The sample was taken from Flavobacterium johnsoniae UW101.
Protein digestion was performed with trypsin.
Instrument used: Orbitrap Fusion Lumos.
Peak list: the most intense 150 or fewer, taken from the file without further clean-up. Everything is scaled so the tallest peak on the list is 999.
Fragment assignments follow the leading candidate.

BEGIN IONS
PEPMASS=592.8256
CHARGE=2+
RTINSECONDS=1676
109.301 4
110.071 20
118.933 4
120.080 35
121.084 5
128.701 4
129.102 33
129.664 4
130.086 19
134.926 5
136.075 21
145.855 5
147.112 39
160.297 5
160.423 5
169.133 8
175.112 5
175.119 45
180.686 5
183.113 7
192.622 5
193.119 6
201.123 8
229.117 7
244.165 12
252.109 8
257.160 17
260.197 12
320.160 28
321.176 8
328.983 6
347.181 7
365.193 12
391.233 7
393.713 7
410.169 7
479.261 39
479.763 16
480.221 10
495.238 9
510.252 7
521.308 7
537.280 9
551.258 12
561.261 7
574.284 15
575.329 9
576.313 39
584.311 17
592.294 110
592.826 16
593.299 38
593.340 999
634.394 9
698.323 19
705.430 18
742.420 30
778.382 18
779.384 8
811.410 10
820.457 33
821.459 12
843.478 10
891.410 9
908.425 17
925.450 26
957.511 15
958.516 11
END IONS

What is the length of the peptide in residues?
Number of residues: 10.

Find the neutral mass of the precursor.
1183.637 Da, i.e. (m/z − 1.00728) × 2.

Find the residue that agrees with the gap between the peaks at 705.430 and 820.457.
The separation is 115.027, consistent with aspartate (D) at residue mass 115.027.

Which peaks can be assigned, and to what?
147.112 y(1) +K, 260.197 y(2) +I, 521.308 y(4) +NF, 634.394 y(5) +I, 705.430 y(6) +A, 820.457 y(7) +D, 957.511 y(8) +H, 479.261 y(8)^2, 365.193 b(3) +LNH, 480.221 b(4) +D, 551.258 b(5) +A, 778.382 b(7) +IN, 925.450 b(8) +F, 129.102 y(1)-H2O, 130.086 y(1)-NH3, 347.181 b(3)-H2O, 908.425 b(8)-NH3, 584.311 prec-NH3^2, 592.826 prec^2, 252.109 int. NH, 110.071 imm H, 120.080 imm F, 121.084 imm F+i, 479.763 y(8)^2+i, 779.384 b(7)+i, 821.459 y(7)+i, 958.516 y(8)+i

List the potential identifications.
LNHDAINFIK (prob. 99%)

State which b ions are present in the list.
b3, b4, b5, b7 and b8.

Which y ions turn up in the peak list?
y1, y2, y4, y5, y6, y7 and y8.

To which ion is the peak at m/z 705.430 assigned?
Ion: y(6). m/z: 705.430. Corresponds to the last 6 residues (AINFIK), charge 1+.